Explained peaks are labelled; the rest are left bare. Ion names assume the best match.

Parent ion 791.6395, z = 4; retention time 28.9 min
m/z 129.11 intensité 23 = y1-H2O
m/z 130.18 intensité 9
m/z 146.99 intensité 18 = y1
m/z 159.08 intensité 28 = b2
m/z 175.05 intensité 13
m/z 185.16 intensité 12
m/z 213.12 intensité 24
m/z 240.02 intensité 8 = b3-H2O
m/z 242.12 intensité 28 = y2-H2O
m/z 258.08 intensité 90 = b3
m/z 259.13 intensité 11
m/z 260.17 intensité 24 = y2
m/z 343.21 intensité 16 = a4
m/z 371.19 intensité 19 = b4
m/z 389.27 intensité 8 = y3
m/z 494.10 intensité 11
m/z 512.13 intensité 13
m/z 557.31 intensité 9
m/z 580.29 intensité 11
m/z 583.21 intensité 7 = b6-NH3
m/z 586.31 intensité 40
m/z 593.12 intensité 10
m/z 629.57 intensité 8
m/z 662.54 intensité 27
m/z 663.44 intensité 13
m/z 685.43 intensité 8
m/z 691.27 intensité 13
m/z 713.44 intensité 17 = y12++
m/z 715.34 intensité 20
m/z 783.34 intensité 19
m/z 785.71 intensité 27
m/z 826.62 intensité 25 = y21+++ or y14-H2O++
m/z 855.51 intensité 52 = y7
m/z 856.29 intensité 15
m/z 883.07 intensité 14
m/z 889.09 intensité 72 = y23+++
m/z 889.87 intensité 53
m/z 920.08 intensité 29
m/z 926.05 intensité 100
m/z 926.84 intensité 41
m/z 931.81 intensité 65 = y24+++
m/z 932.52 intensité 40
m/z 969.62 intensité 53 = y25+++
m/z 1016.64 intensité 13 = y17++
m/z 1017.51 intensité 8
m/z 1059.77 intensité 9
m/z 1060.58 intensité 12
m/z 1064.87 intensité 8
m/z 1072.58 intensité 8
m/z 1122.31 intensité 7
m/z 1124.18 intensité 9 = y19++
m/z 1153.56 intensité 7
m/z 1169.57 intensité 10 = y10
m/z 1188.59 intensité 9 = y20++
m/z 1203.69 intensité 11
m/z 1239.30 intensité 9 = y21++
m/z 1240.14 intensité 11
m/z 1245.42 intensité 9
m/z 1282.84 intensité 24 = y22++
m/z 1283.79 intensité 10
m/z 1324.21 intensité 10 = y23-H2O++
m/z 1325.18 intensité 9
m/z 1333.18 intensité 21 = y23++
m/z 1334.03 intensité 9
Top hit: TGVIQTSTEQSFSKEDQKGQEHTIDELK [99%]
Mods: none
Calculated monoisotopic mass: 3162.5317 Da
Intensity explained: 48%
Cleavages seen: 15 of 27
Observed mass: 3162.529 Da
Order taken from the database: T1-G2, Q10-S11, F12-D16, Q17-K18, G19-E21, H22-D25

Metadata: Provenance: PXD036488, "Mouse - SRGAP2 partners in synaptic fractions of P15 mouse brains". Taxon: Mus musculus. Experimental condition: strain: Swiss; material: brain synaptic membrane fraction; time: postnatal day 15; extract: co-immunoprecipitation, on-bead tryptic digest. Digestion enzyme: trypsin. Fragmentation: HCD; instrument: Orbitrap Fusion. Expect fragment mass errors of up to 0.5 m/z.